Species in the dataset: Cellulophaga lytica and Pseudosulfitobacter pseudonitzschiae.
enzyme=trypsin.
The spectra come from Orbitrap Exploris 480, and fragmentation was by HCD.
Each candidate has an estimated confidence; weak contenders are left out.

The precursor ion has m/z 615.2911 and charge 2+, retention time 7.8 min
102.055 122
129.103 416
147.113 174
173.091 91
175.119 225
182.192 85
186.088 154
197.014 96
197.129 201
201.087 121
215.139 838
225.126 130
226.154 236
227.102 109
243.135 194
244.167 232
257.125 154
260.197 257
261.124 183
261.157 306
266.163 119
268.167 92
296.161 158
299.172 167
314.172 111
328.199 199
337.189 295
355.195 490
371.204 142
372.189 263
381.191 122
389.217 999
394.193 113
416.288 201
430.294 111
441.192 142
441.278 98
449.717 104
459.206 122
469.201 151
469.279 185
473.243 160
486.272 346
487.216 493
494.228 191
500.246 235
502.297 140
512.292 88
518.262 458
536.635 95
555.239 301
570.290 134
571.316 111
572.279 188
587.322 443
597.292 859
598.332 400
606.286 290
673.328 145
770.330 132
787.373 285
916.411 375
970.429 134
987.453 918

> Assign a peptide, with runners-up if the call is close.
EIAENTSSNHK (very strong, 99%)

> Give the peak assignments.
a1 (102.055); y1-H2O (129.103); y1 (147.113); a2 (215.139); b2-H2O (225.126); b2 (243.135); y2-H2O (266.163); b3-H2O (296.161); b3 (314.172); y3-NH3 (381.191); y7^2 (394.193); y9^2 (494.228); y5 (572.279); precursor-H2O^2 (606.286); y6 (673.328); y7 (787.373); y8 (916.411); y9-NH3 (970.429); y9 (987.453)

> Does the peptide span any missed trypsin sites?
None present.

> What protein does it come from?
Chromosome segregation protein (Celly_2408, F0RHF9, Cellulophaga lytica), residues 365 to 375.

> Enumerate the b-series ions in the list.
b2 and b3.